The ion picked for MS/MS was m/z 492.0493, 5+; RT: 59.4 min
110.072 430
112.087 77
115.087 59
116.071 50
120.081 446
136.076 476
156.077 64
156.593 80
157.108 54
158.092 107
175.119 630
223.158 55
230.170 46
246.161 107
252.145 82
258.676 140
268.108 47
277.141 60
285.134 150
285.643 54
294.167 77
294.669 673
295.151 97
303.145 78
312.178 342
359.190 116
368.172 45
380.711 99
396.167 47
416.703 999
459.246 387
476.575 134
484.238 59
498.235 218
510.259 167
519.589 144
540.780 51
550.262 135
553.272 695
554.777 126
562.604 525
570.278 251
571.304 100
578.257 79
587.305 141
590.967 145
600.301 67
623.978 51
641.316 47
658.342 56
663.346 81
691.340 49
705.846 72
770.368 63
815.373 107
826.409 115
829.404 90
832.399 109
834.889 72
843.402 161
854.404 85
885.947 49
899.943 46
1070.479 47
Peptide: (tmt)-RSDEDYLYREELAQFHR - high, 99%
PTMs: a TMT 6/10/11-plex tag on the N-terminus; Formula: C105[13C]4H163N30[15N]O34; Calculated monoisotopic mass: 2455.2083 Da; Explained intensity: 74%; Precursor neutral mass: 2455.210 Da
What each peak is: y1 at 175.12, y2 at 312.18, y2²⁺ at 156.59, y3 at 459.25, y4 at 587.31, y5 at 658.34, b3²⁺ at 294.67, b4²⁺ at 359.19, b5 at 832.40, b5²⁺ at 416.70, b6²⁺ at 498.24, b7²⁺ at 554.78, b9³⁺ at 476.58, b10³⁺ at 519.59, b11²⁺ at 843.40, b11³⁺ at 562.60, b12²⁺ at 899.94, b12³⁺ at 600.30, b13³⁺ at 623.98, y1-H2O at 157.11, y1-NH3 at 158.09, y2-H2O at 294.17, y2-NH3 at 295.15, y4-NH3 at 570.28, y4-NH3²⁺ at 285.64, y5-NH3 at 641.32, b3-NH3 at 571.30, b5-NH3 at 815.37, b9-NH3²⁺ at 705.85, b10-NH3²⁺ at 770.37, b11-NH3²⁺ at 834.89, int. FH at 285.13, int. YREE at 578.26, immonium H at 110.07, immonium R-NH3 at 112.09, immonium F at 120.08, immonium Y at 136.08, tag ion at 230.17

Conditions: The sample is from Homo sapiens. Sample conditions: run type: fraction series; material: cells; fraction: 2. The digest was prepared with trypsin. The mass spectrometer used was Q Exactive HF, with HCD as the fragmentation method.